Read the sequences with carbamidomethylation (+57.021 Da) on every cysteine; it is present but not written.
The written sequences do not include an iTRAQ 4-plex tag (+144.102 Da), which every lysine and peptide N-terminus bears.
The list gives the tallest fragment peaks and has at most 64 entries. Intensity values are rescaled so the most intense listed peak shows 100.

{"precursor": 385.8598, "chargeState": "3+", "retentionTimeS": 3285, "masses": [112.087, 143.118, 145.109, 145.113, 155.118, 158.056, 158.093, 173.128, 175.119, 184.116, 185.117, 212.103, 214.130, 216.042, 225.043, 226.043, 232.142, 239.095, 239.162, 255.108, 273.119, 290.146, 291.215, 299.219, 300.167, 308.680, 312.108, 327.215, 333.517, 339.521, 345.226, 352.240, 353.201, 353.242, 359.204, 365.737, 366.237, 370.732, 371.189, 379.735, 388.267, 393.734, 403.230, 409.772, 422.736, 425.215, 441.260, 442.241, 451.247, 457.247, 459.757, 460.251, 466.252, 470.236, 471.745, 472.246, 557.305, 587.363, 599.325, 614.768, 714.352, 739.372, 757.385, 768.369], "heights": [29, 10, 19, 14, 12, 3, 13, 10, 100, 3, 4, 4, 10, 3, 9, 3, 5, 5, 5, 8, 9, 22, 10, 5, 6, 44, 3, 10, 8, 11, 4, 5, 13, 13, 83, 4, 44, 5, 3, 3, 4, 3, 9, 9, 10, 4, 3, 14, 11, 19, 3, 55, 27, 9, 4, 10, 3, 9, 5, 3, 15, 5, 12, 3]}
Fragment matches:
- 112.087: imm. R-NH3
- 145.109: intact tag
- 158.093: y1-NH3
- 175.119: y1
- 273.119: y2-NH3
- 290.146: y2
- 300.167: y5-NH3^2
- 308.680: y5^2
- 312.108: b1
- 327.215: b2-H3PO4
- 353.201: parent-H3PO4^3
- 403.230: y3
- 422.736: y7^2
- 442.241: b3-H3PO4
- 460.251: y4
- 599.325: y5-NH3
- 714.352: y6-NH3
Interpretation: S(ph)IDRGLDR
Estimated probability: 99%
Monoisotopic mass: 1154.5567 Da | Precursor mass error: +0.8 ppm | Bond coverage: 6 of 7 | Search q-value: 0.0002 | Protein match: Pre-mRNA-splicing factor 38B (Prpf38b, Q80SY5) | Location: 321-328 | Stretches of unproven order: I2-D3

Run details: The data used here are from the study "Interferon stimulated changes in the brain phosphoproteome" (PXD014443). Taxonomy: Mus musculus. Recorded for this sample: material: primary astrocytes; extract: singly phosphorylated peptides; fraction: 2. Proteolysis was carried out with trypsin. The instrument in this experiment was Q Exactive.